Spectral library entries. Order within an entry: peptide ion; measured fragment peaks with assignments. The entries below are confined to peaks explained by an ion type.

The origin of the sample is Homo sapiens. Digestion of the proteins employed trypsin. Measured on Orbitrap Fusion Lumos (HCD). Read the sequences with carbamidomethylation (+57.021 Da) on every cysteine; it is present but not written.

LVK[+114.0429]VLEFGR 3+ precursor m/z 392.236
<peaks>
120.080 (int. 59) "imm. F"
158.092 (int. 12) "y1-NH3"
175.118 (int. 30) "y1"
185.164 (int. 64) "a2"
213.159 (int. 31) "b2"
215.114 (int. 18) "y2-NH3"
232.140 (int. 50) "y2"
314.219 (int. 21) "int. VK[+114.0429]-CO"
342.213 (int. 28) "int. VK[+114.0429]"
362.185 (int. 14) "y3-NH3"
379.209 (int. 100) "y3"
455.297 (int. 20) "b3"
490.243 (int. 47) "y4-H2O"
508.252 (int. 86) "y4"
554.367 (int. 13) "b4"
621.335 (int. 70) "y5"
720.401 (int. 24) "y6"
</peaks>
ID confidence: 99%